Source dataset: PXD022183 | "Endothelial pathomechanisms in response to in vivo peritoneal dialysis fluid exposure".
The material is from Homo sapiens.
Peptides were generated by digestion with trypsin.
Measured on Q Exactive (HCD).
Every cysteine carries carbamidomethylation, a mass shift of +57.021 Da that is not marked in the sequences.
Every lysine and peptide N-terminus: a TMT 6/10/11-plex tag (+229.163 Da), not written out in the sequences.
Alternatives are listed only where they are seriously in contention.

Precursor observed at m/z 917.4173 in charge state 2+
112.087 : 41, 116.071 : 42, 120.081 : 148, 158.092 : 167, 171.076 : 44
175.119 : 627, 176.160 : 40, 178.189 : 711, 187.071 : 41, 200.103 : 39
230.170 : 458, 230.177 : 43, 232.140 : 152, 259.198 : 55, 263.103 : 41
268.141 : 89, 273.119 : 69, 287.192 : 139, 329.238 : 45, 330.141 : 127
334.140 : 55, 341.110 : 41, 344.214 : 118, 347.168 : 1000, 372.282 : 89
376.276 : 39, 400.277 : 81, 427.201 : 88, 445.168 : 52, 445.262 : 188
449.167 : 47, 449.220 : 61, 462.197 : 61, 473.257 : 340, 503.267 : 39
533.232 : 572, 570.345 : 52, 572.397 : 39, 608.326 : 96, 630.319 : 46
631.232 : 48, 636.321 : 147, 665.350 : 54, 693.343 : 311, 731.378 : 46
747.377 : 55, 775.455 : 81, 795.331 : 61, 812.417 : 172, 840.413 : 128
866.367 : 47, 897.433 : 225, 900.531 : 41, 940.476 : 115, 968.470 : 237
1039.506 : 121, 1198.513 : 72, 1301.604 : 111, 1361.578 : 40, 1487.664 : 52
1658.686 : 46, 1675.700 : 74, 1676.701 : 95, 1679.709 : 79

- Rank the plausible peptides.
  1) GGEYGFGAAFDADGDR, probability 99%

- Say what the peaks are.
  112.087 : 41 immonium R-NH3, 116.071 : 42 ?, 120.081 : 148 immonium F, 158.092 : 167 y1-NH3, 171.076 : 44 ?
175.119 : 627 y1, 176.160 : 40 ?, 178.189 : 711 ?, 187.071 : 41 internal GE, 200.103 : 39 internal GAA
230.170 : 458 intact tag, 230.177 : 43 ?, 232.140 : 152 ?, 259.198 : 55 a1, 263.103 : 41 internal FD
268.141 : 89 ?, 273.119 : 69 y2-NH3, 287.192 : 139 b1, 329.238 : 45 ?, 330.141 : 127 y3-NH3
334.140 : 55 internal AFD, 341.110 : 41 ?, 344.214 : 118 b2, 347.168 : 1000 y3, 372.282 : 89 ?
376.276 : 39 ?, 400.277 : 81 ?, 427.201 : 88 ?, 445.168 : 52 y4-NH3, 445.262 : 188 a3
449.167 : 47 internal FDAD, 449.220 : 61 ?, 462.197 : 61 y4, 473.257 : 340 b3, 503.267 : 39 ?
533.232 : 572 y5, 570.345 : 52 ?, 572.397 : 39 ?, 608.326 : 96 a4, 630.319 : 46 ?
631.232 : 48 y6-NH3, 636.321 : 147 b4, 665.350 : 54 a5, 693.343 : 311 b5, 731.378 : 46 ?
747.377 : 55 ?, 775.455 : 81 ?, 795.331 : 61 y7, 812.417 : 172 a6, 840.413 : 128 b6
866.367 : 47 y8, 897.433 : 225 b7, 900.531 : 41 ?, 940.476 : 115 a8, 968.470 : 237 b8
1039.506 : 121 b9, 1198.513 : 72 y12, 1301.604 : 111 b11, 1361.578 : 40 y13, 1487.664 : 52 b13
1658.686 : 46 ?, 1675.700 : 74 ?, 1676.701 : 95 ?, 1679.709 : 79 ?

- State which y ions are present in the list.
  y1, y3, y4, y5, y7, y8, y12 and y13.